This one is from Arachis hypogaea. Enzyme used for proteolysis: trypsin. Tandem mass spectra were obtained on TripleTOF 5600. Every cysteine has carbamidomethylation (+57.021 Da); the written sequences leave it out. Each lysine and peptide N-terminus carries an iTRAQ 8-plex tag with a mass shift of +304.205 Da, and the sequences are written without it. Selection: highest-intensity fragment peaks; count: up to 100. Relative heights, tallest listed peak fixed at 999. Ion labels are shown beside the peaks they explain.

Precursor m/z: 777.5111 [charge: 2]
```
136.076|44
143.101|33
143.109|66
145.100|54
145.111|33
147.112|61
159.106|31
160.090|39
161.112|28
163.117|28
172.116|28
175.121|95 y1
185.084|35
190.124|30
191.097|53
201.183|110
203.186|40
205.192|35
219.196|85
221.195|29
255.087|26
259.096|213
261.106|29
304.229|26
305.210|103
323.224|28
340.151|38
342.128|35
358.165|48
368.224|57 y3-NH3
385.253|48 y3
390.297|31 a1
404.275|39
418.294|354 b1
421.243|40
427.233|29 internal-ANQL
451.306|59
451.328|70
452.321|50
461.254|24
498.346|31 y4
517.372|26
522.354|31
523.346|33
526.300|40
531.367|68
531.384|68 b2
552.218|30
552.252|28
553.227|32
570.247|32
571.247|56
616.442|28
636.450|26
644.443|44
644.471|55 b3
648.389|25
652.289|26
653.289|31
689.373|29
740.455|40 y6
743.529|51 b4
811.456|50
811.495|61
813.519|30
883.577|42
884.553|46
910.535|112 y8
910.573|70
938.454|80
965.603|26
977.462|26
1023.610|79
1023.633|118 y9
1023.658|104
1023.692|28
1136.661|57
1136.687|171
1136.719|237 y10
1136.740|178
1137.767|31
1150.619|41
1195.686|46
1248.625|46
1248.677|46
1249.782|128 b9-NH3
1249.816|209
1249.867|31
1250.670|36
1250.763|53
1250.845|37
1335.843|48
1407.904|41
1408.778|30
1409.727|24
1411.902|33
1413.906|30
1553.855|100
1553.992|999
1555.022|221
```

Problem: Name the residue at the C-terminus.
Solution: R = arginine.

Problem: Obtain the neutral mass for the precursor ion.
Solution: 1553.008 Da = 2 × (m/z − 1.00728).

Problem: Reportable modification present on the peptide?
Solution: None.

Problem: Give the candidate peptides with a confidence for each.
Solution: IIIVANQLPIR, 99%

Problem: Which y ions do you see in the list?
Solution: y1, y3, y4, y6, y8, y9 and y10.

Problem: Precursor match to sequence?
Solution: We calculate m/z 777.5059, so the error is +6.7 ppm.

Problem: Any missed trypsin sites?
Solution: No.

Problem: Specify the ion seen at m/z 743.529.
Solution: m/z 743.529, ion b4, the first 4 residues (IIIV), charge 1+.